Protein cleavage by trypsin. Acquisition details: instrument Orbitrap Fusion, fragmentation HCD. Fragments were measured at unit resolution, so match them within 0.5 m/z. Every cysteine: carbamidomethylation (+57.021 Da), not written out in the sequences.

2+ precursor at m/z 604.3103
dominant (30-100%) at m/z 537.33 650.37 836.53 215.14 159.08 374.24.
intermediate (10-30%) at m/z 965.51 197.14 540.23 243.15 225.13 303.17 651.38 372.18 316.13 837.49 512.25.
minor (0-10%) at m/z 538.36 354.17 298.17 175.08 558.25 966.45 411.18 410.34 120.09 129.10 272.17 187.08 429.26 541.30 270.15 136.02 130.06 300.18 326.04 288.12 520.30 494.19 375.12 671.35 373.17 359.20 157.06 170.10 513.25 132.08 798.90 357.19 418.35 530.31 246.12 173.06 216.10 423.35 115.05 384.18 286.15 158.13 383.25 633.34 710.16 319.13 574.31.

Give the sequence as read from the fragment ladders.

The precursor sits at m/z 604.3103 with charge 2+, so the neutral mass is 1206.606 Da.

y ions, from the C-terminus, starting at water plus a proton (19.018):
y1 175.08: +156.06 = R
y2 246.12: +71.04 = A
y3 303.17: +57.05 = G
y4 374.24: +71.07 = A
y5 537.33: +163.09 = Y
y6 650.37: +113.04 = L/I
y7 836.53: +186.16 = W
y8 965.51: +128.98 = E
Whole peptide (MH+) minus the last y ion: 242.10 = possibly E + L/I, or K/Q + N (order not shown)

Take a proton (1.007) as the start and read the b series from the N-terminus:
b2 243.15: +242.14 = possibly E + L/I, or K/Q + N (order not shown)
b3 372.18: +129.03 = E
b4 558.25: +186.07 = W
b5 671.35: +113.10 = L/I

What the steps support is <gap 242.14>EWLYAGAR; they leave the rest open. Each L may be isoleucine.

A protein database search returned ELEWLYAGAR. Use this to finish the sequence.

EL accounts for the 242.14 gap (calc. 242.127).
Its calculated mass is 1206.603 Da, and the precursor gives 1206.606.

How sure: 0.99
Matched peaks: imm(Y) (136.02), y1-18 (157.06), imm(W) (159.08), y1 (175.08), a2 (215.14), b2-18 (225.13), b2 (243.15), y2 (246.12), y3-17 (286.15), y3 (303.17), b3-18 (354.17), y4-17 (357.19), b3 (372.18), b3+i (373.17), y4 (374.24), y4+i (375.12), y5-17 (520.30), a4 (530.31), y5 (537.33), y5+i (538.36), b4-18 (540.23), b4-18+i (541.30), b4 (558.25), y6-17 (633.34), y6 (650.37), y6+i (651.38), b5 (671.35), y7 (836.53), y7+i (837.49), y8 (965.51), y8+i (966.45)